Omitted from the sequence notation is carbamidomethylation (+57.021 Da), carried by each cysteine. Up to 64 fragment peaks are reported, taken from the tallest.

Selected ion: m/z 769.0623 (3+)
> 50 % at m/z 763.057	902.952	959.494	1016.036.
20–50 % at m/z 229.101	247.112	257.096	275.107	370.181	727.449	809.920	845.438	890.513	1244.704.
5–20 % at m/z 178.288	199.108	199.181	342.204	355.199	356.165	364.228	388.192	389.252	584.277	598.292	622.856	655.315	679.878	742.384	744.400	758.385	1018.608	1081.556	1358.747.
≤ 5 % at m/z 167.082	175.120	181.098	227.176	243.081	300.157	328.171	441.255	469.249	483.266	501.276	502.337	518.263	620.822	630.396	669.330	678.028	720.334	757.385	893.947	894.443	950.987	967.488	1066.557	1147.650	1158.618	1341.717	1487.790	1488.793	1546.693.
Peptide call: E[+14.0157]MLLDAMENPEKYPQLTIR
Est. probability: 0.90
Runners-up: none found
PTMs: methylation on E1 | Chemical formula: C101H165N25O32S2 | Monoisotopic mass: 2304.1494 Da | Error: +6.8 ppm | Share of listed intensity explained: 86% | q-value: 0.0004 | Order not shown by the fragments: T17-I18
Ion assignments:
  902.95 y15++
  1016.04 y17++
  763.06 prec-H2O+++
  959.49 y16++
  727.45 y6
  845.44 y14++
  275.11 b2
  247.11 a2
  257.10 b2-H2O
  890.51 y7
  1244.70 y10
  809.92 y13++
  370.18 b3-H2O
  622.86 y10++
  388.19 b3
  744.40 y12++
  679.88 y11++
  364.23 y6++
  1018.61 y8
  1358.75 y11
  355.20 PEK internal
  1081.56 y18++
  199.18 LL-CO internal
  389.25 y3
  598.29 b5-H2O
  342.20 LLD internal
  894.44 y15-NH3++
  669.33 b6-H2O
  175.12 y1
  483.27 b4-H2O
  1147.65 y9
  950.99 y16-NH3++
  1488.79 y12 iso1
  893.95 y15-H2O++
  502.34 y4
  501.28 b4
  1487.79 y12
  227.18 LL internal
  300.16 LDA internal
  1341.72 y11-NH3
  518.26 PEKY internal
  630.40 y5

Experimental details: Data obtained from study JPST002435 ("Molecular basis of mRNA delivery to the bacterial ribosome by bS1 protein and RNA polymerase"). Sample source (organism): Escherichia coli. Sample conditions: fraction: peptide SEC fraction 8. The peptides come from proteins digested with trypsin. Note that the data were acquired on Orbitrap Fusion Lumos with HCD fragmentation.